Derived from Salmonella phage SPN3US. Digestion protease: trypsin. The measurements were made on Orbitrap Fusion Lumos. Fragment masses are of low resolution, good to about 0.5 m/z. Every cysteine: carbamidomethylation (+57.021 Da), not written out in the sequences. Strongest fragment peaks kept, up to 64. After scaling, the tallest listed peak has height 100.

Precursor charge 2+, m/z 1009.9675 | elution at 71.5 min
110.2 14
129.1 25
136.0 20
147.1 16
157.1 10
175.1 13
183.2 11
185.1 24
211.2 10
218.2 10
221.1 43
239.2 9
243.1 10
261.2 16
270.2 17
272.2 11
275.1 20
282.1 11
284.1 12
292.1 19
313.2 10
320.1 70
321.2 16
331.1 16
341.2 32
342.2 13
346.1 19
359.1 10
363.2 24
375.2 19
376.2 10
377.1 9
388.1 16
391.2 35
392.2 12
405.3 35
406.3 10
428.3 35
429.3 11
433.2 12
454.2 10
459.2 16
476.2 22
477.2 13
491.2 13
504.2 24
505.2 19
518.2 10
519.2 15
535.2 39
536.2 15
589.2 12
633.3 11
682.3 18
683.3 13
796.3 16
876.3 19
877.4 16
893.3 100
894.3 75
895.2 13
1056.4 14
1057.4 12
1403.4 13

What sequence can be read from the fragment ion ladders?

A neutral mass of 2017.920 Da follows from the precursor at m/z 1009.9675 with charge 2+.

y-ion ladder, read starting at the C-terminus, from H2O plus a proton (19.018):
y1 147.1: +128.1 = K/Q
y? 261.2: +114.1 = tentatively N, or G + G
y? 375.2: +114.0 = N
y? 535.2: +160.0 = C(+57.02)
y? 682.3: +147.1 = F
y? 796.3: +114.0 = N
y? 893.3: +97.0 = P
y? 1056.4: +163.1 = Y
From: last y ion; to: whole peptide (MH+); difference: 962.5 = an open gap

b series, read from the N-terminus, beginning at a proton (1.007):
b2 221.1: +220.1 = a gap that could be G + Y
b3 320.1: +99.0 = V
b4 433.2: +113.1 = L/I
b5 504.2: +71.0 = A

From b 504.2, y 1056.4 and the neutral mass: 459.3 = an open gap

So far the sequence reads [220.1]VLA[459.3]YPNFCN[114.1](K/Q), with masses in place of the unread parts. Leu and Ile weigh the same, so both are written L.

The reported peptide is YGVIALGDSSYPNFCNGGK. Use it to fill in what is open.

220.1 Da is YG, whose residues add up to 220.085.
459.3 Da is LGDSS, whose residues add up to 459.197.
114.1 Da is GG, whose residues add up to 114.043.
The whole peptide comes to 2017.920 Da, against 2017.920 measured.

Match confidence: 0.99
Fragment matches: y1 at 147.1, y3 at 261.2, y4 at 375.2, y5 at 535.2, y6 at 682.3, y7 at 796.3, y8 at 893.3, y9 at 1056.4, b2 at 221.1, b3 at 320.1, b4 at 433.2, b5 at 504.2, y1-H2O at 129.1, y3-H2O at 243.1, y5-NH3 at 518.2, a3 at 292.1, a4 at 405.3, a5 at 476.2, a6 at 589.2, b9 or y8-NH3 at 876.3, y5 M+1 at 536.2